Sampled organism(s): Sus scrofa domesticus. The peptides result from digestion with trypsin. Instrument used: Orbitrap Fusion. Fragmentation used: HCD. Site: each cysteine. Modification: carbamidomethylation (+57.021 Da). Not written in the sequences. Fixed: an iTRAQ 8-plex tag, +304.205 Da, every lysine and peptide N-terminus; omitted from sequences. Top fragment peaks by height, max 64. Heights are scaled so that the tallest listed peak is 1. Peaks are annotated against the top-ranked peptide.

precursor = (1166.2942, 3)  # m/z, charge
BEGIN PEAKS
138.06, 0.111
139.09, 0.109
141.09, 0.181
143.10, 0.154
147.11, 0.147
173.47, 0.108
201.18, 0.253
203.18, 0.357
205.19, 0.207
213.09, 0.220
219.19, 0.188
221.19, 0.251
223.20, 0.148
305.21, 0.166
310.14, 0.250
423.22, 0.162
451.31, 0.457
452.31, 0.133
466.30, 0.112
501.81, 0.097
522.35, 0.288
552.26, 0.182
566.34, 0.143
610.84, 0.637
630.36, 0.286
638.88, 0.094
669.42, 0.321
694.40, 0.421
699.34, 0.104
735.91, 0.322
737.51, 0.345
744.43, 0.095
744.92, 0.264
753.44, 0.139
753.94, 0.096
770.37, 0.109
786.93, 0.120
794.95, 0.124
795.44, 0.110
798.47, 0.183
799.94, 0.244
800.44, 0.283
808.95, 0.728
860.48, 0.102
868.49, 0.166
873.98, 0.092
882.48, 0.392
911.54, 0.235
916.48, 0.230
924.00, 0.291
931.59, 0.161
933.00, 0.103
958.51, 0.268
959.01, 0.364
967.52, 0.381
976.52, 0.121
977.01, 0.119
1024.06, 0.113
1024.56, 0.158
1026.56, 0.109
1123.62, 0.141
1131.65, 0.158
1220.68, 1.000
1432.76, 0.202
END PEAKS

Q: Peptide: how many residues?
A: Its length is 23 residues.

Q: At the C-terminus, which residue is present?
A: K, that is, lysine.

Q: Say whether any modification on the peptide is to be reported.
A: None to report.

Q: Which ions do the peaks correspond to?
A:
  451.31 y1 +K
  522.35 y2 +A
  669.42 y3 +F
  798.47 y4 +E
  911.54 y5 +I
  1026.56 y6 +D
  1123.62 y7 +P
  1220.68 y8 +P
  610.84 y8(2+)
  1432.76 y10 +PD
  737.51 b1 +K
  931.59 b3 +GH
  466.30 b3(2+)
  501.81 b4(2+) +A
  1131.65 b5 +E
  566.34 b5(2+)
  630.36 b6(2+) +Q
  694.40 b7(2+) +Q
  744.92 b8(2+) +T
  808.95 b9(2+) +Q
  882.48 b10(2+) +F
  933.00 b11(2+) +T
  976.52 b12(2+) +S
  735.91 b8-H2O(2+)
  799.94 b9-H2O(2+)
  800.44 b9-NH3(2+)
  873.98 b10-NH3(2+)
  924.00 b11-H2O(2+)
  967.52 b12-H2O(2+)
  1024.06 b13-H2O(2+)
  1024.56 b13-NH3(2+)
  213.09 internal PD
  310.14 internal PDP
  423.22 internal LPDP
  552.26 internal PPDIE
  699.34 internal PPDIEF

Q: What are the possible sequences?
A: {"KGHAEQQTQFTSLPDPPDIEFAK": 0.99}

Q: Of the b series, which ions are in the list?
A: b1, b3, b4, b5, b6, b7, b8, b9, b10, b11 and b12.

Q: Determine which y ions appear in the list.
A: y1, y2, y3, y4, y5, y6, y7, y8 and y10.